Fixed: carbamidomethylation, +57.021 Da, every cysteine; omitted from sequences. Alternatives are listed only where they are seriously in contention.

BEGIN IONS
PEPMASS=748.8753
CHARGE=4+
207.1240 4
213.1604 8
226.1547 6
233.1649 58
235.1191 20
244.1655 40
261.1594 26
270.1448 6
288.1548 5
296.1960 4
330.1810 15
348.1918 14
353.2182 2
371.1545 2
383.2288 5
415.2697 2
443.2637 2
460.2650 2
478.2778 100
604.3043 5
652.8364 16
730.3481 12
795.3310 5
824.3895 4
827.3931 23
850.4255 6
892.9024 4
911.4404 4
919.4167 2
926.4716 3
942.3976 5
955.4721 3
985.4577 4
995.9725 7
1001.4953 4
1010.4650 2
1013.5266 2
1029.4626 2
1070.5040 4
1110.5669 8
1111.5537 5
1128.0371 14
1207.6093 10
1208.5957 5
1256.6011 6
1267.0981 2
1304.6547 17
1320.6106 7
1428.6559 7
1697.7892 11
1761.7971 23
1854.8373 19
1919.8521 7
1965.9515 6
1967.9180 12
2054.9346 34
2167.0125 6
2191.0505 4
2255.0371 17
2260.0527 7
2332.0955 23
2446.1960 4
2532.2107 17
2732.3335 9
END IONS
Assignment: FLSLSLANM[+15.9949]DSIHDKPPPYSAVDPHPK (confidence 0.90)
Formula: C135H206N34O41S
Calculated mass: 2991.4800 Da
Intensity explained: 55%
Bonds covered: 9 of 26
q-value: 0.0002
Protein match: Transmembrane protein UsgS (SMACR_03523, A0A8S9A2Y1)
Precursor neutral mass: 2991.472 Da
Order not fixed by the main ion series: F1-L2, S5-L6, A7-K15, P18-D23, P24-H25, P26-K27
Fragment annotation: 244.1655 [y(2) +PK], 478.2778 [y(4) +PH], 1110.5669 [y(10)], 1207.6093 [y(11) +P], 604.3043 [y(11)²⁺], 1304.6547 [y(12) +P], 652.8364 [y(12)²⁺], 2332.0955 [y(21)], 2532.2107 [y(23) +SL], 2732.3335 [y(25) +SL], 911.4404 [y(25)³⁺], 261.1594 [b(2) +FL], 348.1918 [b(3) +S], 226.1547 [y(2)-H2O], 460.2650 [y(4)-H2O], 288.1548 [y(5)-H2O²⁺], 330.1810 [b(3)-H2O], 443.2637 [b(4)-H2O], 233.1649 [a(2)], 207.1240 [internal PH-CO], 235.1191 [internal PH]

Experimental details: The sample material stems from Sordaria macrospora. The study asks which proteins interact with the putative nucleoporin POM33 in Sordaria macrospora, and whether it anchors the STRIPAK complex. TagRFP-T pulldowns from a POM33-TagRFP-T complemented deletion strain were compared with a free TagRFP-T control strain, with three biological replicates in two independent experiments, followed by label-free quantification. Experimental condition: material: mycelium; medium: biomalt maize medium (BMM), liquid; time: 3 days growth; extract: anti-TagRFP-T pulldown, in-gel tryptic digest. The proteins underwent trypsin digestion. Mass spectrometer: Q Exactive HF. Where isotope peaks gave a fragment's charge, it was converted to its singly charged m/z.